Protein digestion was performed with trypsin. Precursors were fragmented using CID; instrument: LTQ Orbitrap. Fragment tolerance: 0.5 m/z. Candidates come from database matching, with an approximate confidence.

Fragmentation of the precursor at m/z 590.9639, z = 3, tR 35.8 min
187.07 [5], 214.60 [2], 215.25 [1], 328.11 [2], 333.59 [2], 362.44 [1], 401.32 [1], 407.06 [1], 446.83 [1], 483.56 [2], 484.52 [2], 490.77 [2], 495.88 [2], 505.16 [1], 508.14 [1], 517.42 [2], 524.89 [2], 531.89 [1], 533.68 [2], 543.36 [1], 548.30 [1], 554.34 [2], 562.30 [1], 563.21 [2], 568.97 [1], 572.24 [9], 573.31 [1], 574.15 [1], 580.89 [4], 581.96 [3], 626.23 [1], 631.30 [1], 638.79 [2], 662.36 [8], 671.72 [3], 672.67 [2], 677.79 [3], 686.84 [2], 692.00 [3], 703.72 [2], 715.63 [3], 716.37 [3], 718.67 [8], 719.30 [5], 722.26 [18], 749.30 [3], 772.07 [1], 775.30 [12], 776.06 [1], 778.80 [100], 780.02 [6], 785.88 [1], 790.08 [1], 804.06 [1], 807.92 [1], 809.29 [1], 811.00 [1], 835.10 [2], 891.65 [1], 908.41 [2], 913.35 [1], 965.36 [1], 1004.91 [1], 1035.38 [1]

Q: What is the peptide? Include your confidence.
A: TILADYMNIKQDSMK [99%]

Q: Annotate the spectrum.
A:
- 187.07: a2
- 677.79: y11-H2O^2
- 686.84: y11^2
- 719.30: y6-NH3
- 722.26: y12^2
- 778.80: y13^2

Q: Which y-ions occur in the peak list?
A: y11, y12 and y13.

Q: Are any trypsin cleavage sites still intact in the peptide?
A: 1 in total, after K10.

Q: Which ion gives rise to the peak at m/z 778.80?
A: m/z 778.80 is labelled y13^2, which refers to the last 13 residues (LADYMNIKQDSMK), charge 2+.